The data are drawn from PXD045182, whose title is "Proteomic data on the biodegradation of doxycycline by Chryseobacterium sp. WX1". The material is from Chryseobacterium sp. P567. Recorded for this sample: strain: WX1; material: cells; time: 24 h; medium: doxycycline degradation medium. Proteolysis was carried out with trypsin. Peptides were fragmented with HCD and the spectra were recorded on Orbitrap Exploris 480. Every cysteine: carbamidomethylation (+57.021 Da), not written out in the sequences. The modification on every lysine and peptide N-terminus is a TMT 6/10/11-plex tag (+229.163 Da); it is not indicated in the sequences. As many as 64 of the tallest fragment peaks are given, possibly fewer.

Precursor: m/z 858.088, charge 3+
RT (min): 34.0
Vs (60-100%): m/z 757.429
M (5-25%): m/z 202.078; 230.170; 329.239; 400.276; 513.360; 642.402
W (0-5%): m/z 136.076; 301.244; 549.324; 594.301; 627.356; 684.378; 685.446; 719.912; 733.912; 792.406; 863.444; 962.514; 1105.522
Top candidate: FTAQDAVAN[Deamidated]GYVTCLHFNGTR
How sure: 80%
Measured neutral mass: 2571.242 Da
Interpreted peaks: 230.170 (tag ion); 863.444 (b6); 792.406 (b5); 136.076 (immonium Y); 1105.522 (y9); 549.324 (b3); 962.514 (b7); 594.301 (y5)